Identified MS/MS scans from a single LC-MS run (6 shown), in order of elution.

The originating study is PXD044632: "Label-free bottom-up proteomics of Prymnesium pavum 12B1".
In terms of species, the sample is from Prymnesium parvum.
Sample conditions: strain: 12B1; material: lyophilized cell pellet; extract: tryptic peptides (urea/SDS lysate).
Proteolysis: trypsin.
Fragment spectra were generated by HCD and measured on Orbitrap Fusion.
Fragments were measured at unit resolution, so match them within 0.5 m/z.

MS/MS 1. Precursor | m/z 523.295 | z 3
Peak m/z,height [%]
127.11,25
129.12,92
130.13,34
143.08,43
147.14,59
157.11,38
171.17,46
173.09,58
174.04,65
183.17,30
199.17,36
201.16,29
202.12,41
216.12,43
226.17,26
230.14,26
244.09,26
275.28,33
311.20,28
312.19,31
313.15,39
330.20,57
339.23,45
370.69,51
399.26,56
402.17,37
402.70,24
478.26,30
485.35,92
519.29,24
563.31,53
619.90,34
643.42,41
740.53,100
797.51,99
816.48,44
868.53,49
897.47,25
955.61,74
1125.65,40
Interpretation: NSQIGLSAGPGTPIKK
Match probability: 99%
Fragment annotation: 129.12: y1-H2O, 147.14: y1, 174.04: a2, 202.12: b2, 275.28: y2, 312.19: b3-H2O, 330.20: b3, 399.26: y8 2+, 478.26: y10 2+, 485.35: y4, 563.31: y12 2+, 619.90: y13 2+, 643.42: y6, 740.53: y7, 797.51: y8, 868.53: y9, 897.47: a10, 955.61: y10, 1125.65: y12

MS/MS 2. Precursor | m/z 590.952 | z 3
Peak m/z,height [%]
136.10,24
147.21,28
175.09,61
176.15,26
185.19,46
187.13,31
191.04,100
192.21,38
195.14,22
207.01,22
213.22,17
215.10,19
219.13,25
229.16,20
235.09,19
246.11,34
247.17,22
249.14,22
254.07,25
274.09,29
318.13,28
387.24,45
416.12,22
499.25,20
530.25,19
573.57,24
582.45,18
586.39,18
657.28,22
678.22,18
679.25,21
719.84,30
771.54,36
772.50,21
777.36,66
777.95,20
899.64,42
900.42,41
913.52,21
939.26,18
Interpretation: FADGESQHGANAGLGIAR
Match probability: 99%
Fragment annotation: 175.09: y1, 191.04: a2, 219.13: b2, 229.16: y2-NH3, 246.11: y2, 416.12: y4, 586.39: y6, 657.28: y7, 678.22: b14 2+, 719.84: y15 2+, 771.54: y8, 772.50: y8 iso1, 777.36: y16 2+, 899.64: y10

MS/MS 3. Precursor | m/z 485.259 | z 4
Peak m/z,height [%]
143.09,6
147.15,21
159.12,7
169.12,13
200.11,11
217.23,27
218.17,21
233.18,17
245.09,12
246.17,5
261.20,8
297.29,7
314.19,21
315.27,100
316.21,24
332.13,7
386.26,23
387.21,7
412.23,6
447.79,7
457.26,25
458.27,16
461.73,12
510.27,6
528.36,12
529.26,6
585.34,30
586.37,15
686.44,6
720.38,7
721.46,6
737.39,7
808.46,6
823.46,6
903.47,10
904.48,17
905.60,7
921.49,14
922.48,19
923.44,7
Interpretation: IFLHHSSVPFSTGAAAPAK
Match probability: 99%
Fragment annotation: 147.15: y1, 200.11: y2-H2O, 218.17: y2, 233.18: a2, 261.20: b2, 297.29: y3-H2O, 315.27: y3, 386.26: y4, 457.26: y5, 461.73: b8 2+, 528.36: y6, 585.34: y7, 586.37: y7 iso1, 686.44: y8, 903.47: b8-H2O or y10-NH3, 921.49: b8

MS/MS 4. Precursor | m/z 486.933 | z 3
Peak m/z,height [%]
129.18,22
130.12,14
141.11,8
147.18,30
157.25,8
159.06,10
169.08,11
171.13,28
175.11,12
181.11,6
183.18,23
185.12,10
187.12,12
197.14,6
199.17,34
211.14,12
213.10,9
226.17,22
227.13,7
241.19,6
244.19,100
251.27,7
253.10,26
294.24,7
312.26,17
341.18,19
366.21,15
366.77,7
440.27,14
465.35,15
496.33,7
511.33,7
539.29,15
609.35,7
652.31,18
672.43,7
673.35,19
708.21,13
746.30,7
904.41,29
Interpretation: TPLPDQVVIHDPK
Match probability: 99%
Fragment annotation: 129.18: y1-H2O, 147.18: y1, 171.13: a2, 181.11: b2-H2O, 199.17: b2, 226.17: y2-H2O, 244.19: y2, 294.24: b3-H2O, 312.26: b3, 341.18: y3-H2O, 496.33: y4, 609.35: y5, 652.31: b6

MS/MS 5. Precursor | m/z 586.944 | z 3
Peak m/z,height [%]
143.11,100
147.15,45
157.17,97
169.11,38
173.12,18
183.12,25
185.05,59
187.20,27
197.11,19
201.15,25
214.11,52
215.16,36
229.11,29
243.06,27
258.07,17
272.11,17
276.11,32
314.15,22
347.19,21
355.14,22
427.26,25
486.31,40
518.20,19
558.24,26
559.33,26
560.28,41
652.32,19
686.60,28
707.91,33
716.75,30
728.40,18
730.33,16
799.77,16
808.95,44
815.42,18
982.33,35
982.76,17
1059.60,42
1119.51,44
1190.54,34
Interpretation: AAAIELAHDDSFGNAEK
Match probability: 99%
Fragment annotation: 143.11: b2, 147.15: y1, 197.11: b3-NH3, 214.11: b3, 258.07: y2-H2O, 276.11: y2, 347.19: y3, 518.20: y5, 560.28: y10 2+, 652.32: y12 2+, 716.75: y13 2+, 808.95: y15 2+, 982.33: y9, 1119.51: y10, 1190.54: y11

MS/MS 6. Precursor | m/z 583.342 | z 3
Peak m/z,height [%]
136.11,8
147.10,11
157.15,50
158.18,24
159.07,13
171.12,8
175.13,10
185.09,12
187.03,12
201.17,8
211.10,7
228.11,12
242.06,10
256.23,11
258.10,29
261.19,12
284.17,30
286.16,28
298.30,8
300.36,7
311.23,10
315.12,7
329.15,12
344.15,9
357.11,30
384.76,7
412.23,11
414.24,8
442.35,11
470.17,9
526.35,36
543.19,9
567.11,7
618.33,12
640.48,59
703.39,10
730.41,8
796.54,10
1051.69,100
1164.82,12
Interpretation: GVADAVALPWKPAALLR
Match probability: 99%
Fragment annotation: 157.15: b2, 175.13: y1, 201.17: y3 2+, 211.10: b3-NH3, 228.11: b3, 315.12: a4, 384.76: y7 2+, 414.24: b5, 526.35: y9 2+, 618.33: y11 2+, 640.48: y6, 703.39: y13 2+, 796.54: y15 2+, 1051.69: y9, 1164.82: y10